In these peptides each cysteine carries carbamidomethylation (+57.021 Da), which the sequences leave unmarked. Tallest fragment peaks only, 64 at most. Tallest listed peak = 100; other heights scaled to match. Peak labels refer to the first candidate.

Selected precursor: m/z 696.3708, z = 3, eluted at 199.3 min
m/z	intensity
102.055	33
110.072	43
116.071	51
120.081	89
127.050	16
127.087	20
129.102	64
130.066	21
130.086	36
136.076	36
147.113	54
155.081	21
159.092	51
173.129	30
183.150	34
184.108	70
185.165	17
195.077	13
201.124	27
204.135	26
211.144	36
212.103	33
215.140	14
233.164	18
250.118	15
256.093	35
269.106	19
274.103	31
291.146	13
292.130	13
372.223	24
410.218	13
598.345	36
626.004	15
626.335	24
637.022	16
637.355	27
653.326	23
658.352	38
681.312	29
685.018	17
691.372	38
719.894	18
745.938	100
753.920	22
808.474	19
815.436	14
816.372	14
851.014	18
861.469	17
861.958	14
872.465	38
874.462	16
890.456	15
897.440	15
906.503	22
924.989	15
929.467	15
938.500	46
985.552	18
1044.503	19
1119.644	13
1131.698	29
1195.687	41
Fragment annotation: [(147.113, "y1"), (204.135, "y2"), (815.436, "y7"), (872.465, "y8"), (985.552, "y9"), (1195.687, "y11"), (598.345, "y11++"), (719.894, "y13++"), (861.469, "y15++"), (938.500, "y17++"), (626.004, "y17+++"), (658.352, "y18+++"), (212.103, "b2"), (129.102, "y1-H2O"), (130.086, "y1-NH3"), (201.124, "y4-NH3++"), (906.503, "y17-CH4SO++"), (195.077, "b2-NH3"), (291.146, "b3-H2O"), (292.130, "b3-NH3"), (184.108, "a2"), (681.312, "internal PGPWGW"), (110.072, "imm H"), (159.092, "imm W"), (626.335, "y17+++ 13C")]
Top hit: NPPGPWGWPLIGHM[Oxidation]LTLGK (near certain)
Mass error: +4.0 ppm
Bonds covered: 10 of 18
Precursor neutral mass: 2086.091 Da

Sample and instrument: The sample derives from Homo sapiens. Digestion of the proteins employed trypsin. Spectra were acquired by HCD fragmentation.